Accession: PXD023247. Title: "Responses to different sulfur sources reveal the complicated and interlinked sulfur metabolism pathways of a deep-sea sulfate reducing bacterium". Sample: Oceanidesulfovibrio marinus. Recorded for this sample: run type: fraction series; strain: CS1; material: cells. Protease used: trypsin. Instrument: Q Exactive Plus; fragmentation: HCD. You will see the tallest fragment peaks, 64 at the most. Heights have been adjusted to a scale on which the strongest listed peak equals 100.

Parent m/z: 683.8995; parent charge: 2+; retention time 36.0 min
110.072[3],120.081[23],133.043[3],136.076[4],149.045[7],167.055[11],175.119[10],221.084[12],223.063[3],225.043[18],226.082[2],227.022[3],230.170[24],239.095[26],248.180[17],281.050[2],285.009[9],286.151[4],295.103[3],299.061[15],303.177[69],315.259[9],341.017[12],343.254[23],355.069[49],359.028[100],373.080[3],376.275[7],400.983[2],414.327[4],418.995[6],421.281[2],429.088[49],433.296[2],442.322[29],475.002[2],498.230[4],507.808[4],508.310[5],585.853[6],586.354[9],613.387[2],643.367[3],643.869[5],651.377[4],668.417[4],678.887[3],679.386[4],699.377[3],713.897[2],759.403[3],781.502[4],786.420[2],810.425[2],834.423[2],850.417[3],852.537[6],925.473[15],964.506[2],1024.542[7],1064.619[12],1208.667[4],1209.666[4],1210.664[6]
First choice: (+229.16)-IVPELAPDQR
Confidence: near certain
Chemical formula: C58[13C]4H104N15[15N]O18
Calculated monoisotopic mass: 1365.7819 Da
Precursor mass error: +1.9 ppm
Bond coverage: 7 of 9
Source protein: 5-methyltetrahydropteroyltriglutamate--homocysteine methyltransferase (metE, A0ABX6NJU3)
Residues: 120-129
Taxon: Oceanidesulfovibrio marinus
Termini: one end was not made by the enzyme
Residues the ladder does not order: P3-E4, P7-D8
Explained peaks:
110.072[3] = unknown,120.081[23] = unknown,133.043[3] = unknown,136.076[4] = unknown,149.045[7] = unknown,167.055[11] = unknown,175.119[10] = y1,221.084[12] = unknown,223.063[3] = unknown,225.043[18] = unknown,226.082[2] = unknown,227.022[3] = unknown,230.170[24] = tag ion,239.095[26] = unknown,248.180[17] = unknown,281.050[2] = unknown,285.009[9] = unknown,286.151[4] = y2-NH3,295.103[3] = unknown,299.061[15] = unknown,303.177[69] = y2,315.259[9] = a1,341.017[12] = unknown,343.254[23] = b1,355.069[49] = unknown,359.028[100] = unknown,373.080[3] = unknown,376.275[7] = unknown,400.983[2] = unknown,414.327[4] = a2,418.995[6] = unknown,421.281[2] = unknown,429.088[49] = unknown,433.296[2] = unknown,442.322[29] = b2,475.002[2] = unknown,498.230[4] = y4-NH3,507.808[4] = unknown,508.310[5] = unknown,585.853[6] = unknown,586.354[9] = unknown,613.387[2] = unknown,643.367[3] = unknown,643.869[5] = unknown,651.377[4] = unknown,668.417[4] = b4,678.887[3] = unknown,679.386[4] = unknown,699.377[3] = y6,713.897[2] = unknown,759.403[3] = unknown,781.502[4] = b5,786.420[2] = unknown,810.425[2] = unknown,834.423[2] = unknown,850.417[3] = unknown,852.537[6] = b6,925.473[15] = y8,964.506[2] = unknown,1024.542[7] = y9,1064.619[12] = b8,1208.667[4] = unknown,1209.666[4] = unknown,1210.664[6] = unknown